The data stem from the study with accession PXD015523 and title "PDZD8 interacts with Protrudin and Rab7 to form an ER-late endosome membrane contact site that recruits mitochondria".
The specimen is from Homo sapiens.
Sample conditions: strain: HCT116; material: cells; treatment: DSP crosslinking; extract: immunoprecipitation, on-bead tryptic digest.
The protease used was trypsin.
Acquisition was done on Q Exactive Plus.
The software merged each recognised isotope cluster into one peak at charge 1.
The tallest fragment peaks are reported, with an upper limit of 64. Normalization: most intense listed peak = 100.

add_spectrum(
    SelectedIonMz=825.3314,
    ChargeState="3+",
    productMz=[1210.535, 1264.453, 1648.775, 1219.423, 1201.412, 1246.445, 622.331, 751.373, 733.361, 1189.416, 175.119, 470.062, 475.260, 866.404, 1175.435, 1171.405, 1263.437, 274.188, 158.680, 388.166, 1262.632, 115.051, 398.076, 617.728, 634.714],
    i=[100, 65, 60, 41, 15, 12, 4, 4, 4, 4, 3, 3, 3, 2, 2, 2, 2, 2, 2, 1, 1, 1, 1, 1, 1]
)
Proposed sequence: NNEEAEDYDDDLTDSEMDVVR
Match probability: 0.60
Measured neutral mass: 2472.972 Da
Fragment annotation: {"175.119": "y1", "274.188": "y2"}